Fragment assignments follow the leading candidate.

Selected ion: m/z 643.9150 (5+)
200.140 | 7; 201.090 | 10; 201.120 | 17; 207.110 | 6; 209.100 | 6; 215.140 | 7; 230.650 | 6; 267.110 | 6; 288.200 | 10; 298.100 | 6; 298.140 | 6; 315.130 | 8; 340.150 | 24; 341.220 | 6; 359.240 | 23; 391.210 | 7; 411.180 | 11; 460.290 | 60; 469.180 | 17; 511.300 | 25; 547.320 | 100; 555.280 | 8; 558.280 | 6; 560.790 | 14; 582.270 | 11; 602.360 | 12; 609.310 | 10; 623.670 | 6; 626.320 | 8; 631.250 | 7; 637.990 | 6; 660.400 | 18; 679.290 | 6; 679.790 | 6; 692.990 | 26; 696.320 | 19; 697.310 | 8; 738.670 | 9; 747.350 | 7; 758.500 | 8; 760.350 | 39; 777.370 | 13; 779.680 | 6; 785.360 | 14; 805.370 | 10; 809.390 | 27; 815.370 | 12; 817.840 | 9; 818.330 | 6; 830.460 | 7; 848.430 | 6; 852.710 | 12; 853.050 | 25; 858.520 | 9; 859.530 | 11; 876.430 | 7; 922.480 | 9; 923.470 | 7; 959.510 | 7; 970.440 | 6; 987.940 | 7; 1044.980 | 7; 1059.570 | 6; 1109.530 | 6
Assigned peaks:
547.320,y5
460.290,y4
760.350,b20³⁺
809.390,b7
853.050,b22³⁺ M+1
340.150,b3
359.240,y3
696.320,b6
660.400,y6
469.180,b4
852.710,b22³⁺
815.370,y14²⁺
582.270,b5
288.200,y2
922.480,b8
230.650,y4²⁺
679.290,b6-NH3
341.220,INI internal
267.110,HE internal
Peptide: MAHEINIIWAAHQAHHSSEDYNLSTALR - 0.90
Calculated mass: 3214.5367 Da
Precursor mass error: +0.6 ppm
Explained intensity: 52%
Bonds covered: 13 of 27
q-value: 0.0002

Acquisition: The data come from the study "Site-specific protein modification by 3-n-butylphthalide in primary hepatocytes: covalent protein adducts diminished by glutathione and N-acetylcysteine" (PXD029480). This one is from Rattus norvegicus. Digestion protease: trypsin. The mass spectrometer was Q Exactive HF-X.